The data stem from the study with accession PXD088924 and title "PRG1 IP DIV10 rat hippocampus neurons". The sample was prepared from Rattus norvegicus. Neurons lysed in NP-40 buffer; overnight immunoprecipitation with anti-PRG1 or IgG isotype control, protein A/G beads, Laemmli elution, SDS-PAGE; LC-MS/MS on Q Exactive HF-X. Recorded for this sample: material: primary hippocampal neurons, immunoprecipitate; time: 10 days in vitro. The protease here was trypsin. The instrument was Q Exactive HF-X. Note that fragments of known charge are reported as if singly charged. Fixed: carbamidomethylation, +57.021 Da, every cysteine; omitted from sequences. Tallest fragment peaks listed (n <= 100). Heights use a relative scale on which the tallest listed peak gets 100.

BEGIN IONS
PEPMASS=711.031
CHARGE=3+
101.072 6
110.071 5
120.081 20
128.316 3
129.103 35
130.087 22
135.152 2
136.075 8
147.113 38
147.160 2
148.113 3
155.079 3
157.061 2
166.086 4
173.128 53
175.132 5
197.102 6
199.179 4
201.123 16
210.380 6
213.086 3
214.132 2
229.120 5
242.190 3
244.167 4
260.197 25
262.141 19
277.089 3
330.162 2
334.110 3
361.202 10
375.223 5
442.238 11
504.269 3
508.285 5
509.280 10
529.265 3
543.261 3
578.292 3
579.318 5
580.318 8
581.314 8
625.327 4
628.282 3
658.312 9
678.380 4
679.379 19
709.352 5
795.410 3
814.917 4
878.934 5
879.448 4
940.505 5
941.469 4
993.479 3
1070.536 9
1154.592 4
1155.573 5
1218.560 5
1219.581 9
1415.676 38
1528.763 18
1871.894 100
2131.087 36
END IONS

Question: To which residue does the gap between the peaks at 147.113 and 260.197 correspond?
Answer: The residue mass of leucine or isoleucine (L/I) is 113.084, which matches the gap of 113.084.

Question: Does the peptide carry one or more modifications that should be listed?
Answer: No, none to report.

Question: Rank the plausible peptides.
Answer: GRLDSELRNMQDLVEDLK (99%)

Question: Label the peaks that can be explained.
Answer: 147.113 is y(1) | 260.197 is y(2) | 375.223 is y(3) | 504.269 is y(4) | 214.132 is b(2) | 442.238 is b(4) | 529.265 is b(5) | 658.312 is b(6) | 1415.676 is b(12) | 1528.763 is b(13) | 878.934 is b(15)^2 | 1871.894 is b(16) | 129.103 is y(1)-18 | 130.087 is y(1)-17 | 197.102 is b(2)-17 | 1154.592 is b(10)-18 | 1155.573 is b(10)-17 | 578.292 is b(10)-17^2 | 2131.087 is prec | 201.123 is internal LD-28 | 229.120 is internal LD | 101.072 is Q immonium